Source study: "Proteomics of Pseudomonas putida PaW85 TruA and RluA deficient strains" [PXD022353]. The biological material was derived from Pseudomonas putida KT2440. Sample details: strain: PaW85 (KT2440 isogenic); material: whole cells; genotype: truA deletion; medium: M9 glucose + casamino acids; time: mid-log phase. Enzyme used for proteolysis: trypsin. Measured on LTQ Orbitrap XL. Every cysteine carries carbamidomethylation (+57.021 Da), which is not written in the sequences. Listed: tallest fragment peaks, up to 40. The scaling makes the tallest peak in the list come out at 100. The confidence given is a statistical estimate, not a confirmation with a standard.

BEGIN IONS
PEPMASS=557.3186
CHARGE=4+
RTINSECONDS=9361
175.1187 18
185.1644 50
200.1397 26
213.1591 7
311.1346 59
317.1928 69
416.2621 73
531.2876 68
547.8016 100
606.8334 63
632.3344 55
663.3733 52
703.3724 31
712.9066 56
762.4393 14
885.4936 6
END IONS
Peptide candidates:
  VIDSLKDGRLDIVVATDVAAR (confidence 0.99)
Mods: none
Elemental formula: C96H168N28O32
Precursor error: +3.3 ppm
Explained intensity: 74%
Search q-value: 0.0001
Protein: ATP-dependent RNA helicase DeaD (deaD, Q88LR1)
Location: 287-307
Protein's organism: Pseudomonas putida
Precursor neutral mass: 2225.245 Da
Residues the ladder does not order: V1-I2, D3-D11
Annotation: y1 (175.1187) | y3 (317.1928) | y4 (416.2621) | y5 (531.2876) | y6 (632.3344) | y7 (703.3724) | b2 (213.1591) | b11^2 (606.8334) | b12^2 (663.3733) | b13^2 (712.9066) | b14^2 (762.4393) | a2 (185.1644)